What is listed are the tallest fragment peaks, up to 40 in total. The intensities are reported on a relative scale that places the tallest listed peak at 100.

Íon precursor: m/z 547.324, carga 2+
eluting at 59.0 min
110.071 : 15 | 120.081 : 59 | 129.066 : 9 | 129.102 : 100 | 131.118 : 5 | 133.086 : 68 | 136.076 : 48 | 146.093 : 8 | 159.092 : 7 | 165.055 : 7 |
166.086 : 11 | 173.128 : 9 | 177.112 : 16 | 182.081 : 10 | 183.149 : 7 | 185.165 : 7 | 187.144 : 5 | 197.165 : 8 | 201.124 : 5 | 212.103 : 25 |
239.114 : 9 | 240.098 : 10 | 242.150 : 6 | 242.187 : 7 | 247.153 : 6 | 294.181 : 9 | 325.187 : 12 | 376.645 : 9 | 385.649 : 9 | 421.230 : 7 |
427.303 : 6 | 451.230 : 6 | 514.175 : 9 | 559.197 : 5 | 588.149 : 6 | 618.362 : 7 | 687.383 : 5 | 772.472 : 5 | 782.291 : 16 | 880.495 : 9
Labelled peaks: 166.09 (y1), 294.18 (y2), 618.36 (y5), 242.19 (b2), 687.38 (b6), 120.08 (immonium F)
Suggested sequence: KLFSPNIKF [very strong, 99%]
Bonds covered: 5 of 8
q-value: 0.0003
Neutral mass: 1092.633 Da
Residues whose order the peaks leave open: K1-L2, F3-S4, P5-N6

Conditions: Sample origin: Homo sapiens. Experimental condition: material: lung tumor tissue; clinical group: non-small cell lung carcinoma; extract: MHC class I immunoprecipitation (W6/32), eluted peptides. The peptides were measured without protease digestion. For these measurements the instrument was orbitrap.